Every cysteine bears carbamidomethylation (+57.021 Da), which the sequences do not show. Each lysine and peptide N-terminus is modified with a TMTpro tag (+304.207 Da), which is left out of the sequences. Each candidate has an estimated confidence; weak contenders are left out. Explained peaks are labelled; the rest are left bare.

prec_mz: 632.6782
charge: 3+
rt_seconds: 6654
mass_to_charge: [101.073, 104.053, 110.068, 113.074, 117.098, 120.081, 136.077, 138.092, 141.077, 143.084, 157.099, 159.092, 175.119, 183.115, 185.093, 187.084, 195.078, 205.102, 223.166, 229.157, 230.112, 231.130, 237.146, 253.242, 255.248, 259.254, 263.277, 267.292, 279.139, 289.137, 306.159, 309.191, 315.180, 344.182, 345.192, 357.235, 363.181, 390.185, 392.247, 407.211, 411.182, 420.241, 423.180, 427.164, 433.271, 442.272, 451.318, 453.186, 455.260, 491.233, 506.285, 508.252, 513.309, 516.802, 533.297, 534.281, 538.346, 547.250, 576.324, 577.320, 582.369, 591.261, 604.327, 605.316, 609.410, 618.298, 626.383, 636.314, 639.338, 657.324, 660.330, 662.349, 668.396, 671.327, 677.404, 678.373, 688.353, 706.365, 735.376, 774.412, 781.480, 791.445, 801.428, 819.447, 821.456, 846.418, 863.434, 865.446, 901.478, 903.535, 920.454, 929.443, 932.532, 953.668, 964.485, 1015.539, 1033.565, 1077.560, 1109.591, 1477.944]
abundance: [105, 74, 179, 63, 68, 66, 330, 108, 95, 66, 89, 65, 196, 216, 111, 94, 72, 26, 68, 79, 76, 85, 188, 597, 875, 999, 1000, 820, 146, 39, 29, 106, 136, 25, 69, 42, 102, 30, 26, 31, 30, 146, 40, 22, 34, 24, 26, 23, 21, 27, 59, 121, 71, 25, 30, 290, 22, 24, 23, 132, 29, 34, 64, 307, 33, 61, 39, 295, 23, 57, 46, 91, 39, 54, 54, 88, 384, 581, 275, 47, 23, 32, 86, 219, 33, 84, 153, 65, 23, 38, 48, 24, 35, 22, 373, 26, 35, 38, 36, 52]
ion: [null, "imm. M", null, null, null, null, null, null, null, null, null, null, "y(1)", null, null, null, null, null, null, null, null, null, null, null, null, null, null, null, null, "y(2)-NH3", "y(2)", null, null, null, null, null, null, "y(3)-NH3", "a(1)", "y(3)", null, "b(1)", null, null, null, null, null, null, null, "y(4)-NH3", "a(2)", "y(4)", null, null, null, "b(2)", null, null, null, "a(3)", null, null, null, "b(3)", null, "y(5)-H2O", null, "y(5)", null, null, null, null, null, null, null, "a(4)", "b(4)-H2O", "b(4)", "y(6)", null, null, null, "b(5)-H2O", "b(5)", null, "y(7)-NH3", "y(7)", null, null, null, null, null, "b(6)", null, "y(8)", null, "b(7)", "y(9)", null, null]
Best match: DNATLLTQVQTTMR (99%)
Mods: only the fixed ones
Chemical formula: C73[13C]7H139N21[15N]2O27S
Matched intensity: 33%
Cleavages seen: 13 of 13
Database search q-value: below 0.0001
From protein: Dynactin subunit 2 (Dctn2, A0A9J7F1K3)
Species: Cricetulus griseus
Order not shown by the fragments: none

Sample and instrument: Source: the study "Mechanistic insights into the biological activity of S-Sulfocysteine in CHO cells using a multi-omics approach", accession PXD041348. The biological material was derived from Cricetulus griseus. Sample details: run type: fraction series; strain: CHO-K1 GS; material: cells; extract: tryptic peptides, high pH reversed-phase fraction; fraction: fraction 3. The proteins were cleaved with trypsin. What were the spectra measured on? timsTOF Pro.